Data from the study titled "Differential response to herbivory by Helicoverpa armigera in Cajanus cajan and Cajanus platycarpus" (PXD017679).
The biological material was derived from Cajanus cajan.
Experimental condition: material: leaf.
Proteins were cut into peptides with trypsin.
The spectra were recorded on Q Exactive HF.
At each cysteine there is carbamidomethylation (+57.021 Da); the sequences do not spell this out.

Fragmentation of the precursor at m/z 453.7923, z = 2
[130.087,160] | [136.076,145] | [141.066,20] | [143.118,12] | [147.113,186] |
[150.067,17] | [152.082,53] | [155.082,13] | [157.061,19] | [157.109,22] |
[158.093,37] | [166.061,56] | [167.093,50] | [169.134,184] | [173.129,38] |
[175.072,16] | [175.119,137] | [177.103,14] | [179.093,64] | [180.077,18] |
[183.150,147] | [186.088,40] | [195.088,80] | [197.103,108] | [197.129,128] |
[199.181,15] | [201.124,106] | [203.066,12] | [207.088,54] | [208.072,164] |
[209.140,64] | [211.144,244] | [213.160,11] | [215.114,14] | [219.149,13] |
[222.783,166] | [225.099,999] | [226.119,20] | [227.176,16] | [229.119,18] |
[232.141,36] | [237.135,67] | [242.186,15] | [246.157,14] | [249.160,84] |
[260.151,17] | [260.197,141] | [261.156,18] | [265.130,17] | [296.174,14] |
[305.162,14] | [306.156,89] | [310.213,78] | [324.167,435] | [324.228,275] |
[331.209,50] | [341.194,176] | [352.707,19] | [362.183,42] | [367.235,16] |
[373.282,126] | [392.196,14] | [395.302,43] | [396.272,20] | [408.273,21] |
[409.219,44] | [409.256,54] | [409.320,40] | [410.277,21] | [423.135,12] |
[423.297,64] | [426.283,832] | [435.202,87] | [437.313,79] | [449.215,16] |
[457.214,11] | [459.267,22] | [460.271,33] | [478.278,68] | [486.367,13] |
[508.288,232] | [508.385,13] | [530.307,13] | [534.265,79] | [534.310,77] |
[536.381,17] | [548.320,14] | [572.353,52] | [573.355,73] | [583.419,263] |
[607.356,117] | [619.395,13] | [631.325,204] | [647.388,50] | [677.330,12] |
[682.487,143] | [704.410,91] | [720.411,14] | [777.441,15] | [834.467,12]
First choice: SHVPILLK (very high, 99%)
Modified residues: none
Chemical formula: C43H75N11O10
Calculated mass: 905.5698 Da
Precursor mass error: +0.2 ppm
Share of listed intensity explained: 39%
Cleavages seen: 7 of 7
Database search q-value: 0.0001
Precursor neutral mass: 905.570 Da
Residues whose order the peaks leave open: none
Labelled peaks:
y1-NH3	130.09
y1	147.11
a2	197.10
b2-H2O	207.09
b2	225.10
y2-H2O	242.19
y2	260.20
a3	296.17
b3-H2O	306.16
int(VPI)	310.21
b3	324.17
int(PIL)	324.23
y3	373.28
y7++	410.28
int(VPIL)	423.30
int(PILL)	437.31
y4	486.37
y5	583.42
a6	619.40
b6	647.39
y6	682.49
Probable co-eluting peptide: SDPVVSFR, charge 2, m/z 453.74; its peaks: y1 175.12, b2 203.07, y3 409.22, y4 508.29, y5 607.36, y6 704.41